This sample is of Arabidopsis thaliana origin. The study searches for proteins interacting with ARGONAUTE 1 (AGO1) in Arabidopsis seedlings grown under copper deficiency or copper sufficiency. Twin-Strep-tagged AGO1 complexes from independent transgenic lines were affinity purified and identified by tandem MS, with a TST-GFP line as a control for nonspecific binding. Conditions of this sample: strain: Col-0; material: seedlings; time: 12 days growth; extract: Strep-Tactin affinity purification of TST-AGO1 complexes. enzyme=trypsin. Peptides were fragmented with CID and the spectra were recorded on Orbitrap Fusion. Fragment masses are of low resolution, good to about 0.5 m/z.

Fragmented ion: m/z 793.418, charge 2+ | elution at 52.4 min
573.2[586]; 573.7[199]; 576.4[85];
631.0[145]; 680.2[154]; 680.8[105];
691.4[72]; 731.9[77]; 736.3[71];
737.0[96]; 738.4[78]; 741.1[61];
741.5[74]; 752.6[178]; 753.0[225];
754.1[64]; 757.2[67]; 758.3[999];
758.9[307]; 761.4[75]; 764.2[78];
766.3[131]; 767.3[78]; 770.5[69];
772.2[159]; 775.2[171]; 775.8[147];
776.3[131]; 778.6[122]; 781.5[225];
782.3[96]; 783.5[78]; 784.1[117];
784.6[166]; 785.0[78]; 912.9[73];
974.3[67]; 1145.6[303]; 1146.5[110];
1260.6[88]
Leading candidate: LLVDPEDIDC[Carbamidomethyl]LKR
Chance of being right: 0.99
PTMs: carbamidomethylation on C10
Monoisotopic mass: 1584.8181 Da
Share of listed intensity explained: 30%
Bonds covered: 6 of 12
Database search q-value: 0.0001
Observed mass: 1584.821 Da
Order not fixed by the main ion series: P5-I8, C10-R13
Annotation:
y9^2+: 573.2
y4: 576.4
y10^2+: 631.0
y11^2+: 680.2
y5: 691.4
y12^2+: 737.0
b7-H2O: 764.2
parent-H2O^2+: 784.6
y9: 1145.6
y9 13C: 1146.5
y10: 1260.6